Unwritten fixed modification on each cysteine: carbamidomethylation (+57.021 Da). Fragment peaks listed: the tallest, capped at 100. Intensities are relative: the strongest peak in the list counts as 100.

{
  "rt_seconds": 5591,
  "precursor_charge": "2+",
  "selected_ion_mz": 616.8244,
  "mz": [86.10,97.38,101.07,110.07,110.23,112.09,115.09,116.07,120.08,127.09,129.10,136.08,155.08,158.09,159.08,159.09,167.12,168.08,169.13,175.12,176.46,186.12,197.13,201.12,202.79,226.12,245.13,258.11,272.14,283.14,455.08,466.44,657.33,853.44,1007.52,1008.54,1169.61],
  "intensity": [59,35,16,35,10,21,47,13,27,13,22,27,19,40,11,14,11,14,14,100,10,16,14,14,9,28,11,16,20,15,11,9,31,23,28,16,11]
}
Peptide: PQGPPVPAQADR
Posterior probability: 75%
Neutral mass: 1231.634 Da
Marked peaks:
* 101.07 = immonium Q
* 112.09 = immonium R-NH3
* 158.09 = y1-NH3
* 175.12 = y1
* 226.12 = b2
* 272.14 = y2-H2O
* 283.14 = b3
* 657.33 = y6
* 853.44 = y8
* 1007.52 = y10

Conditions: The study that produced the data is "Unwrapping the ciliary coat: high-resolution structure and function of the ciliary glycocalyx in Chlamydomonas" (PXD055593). The sample analysed here came from Chlamydomonas reinhardtii. Sample conditions: strain: M32; genotype: wild type; material: isolated cilia. Protease used: trypsin. Instrument = Q Exactive HF; fragmentation = HCD.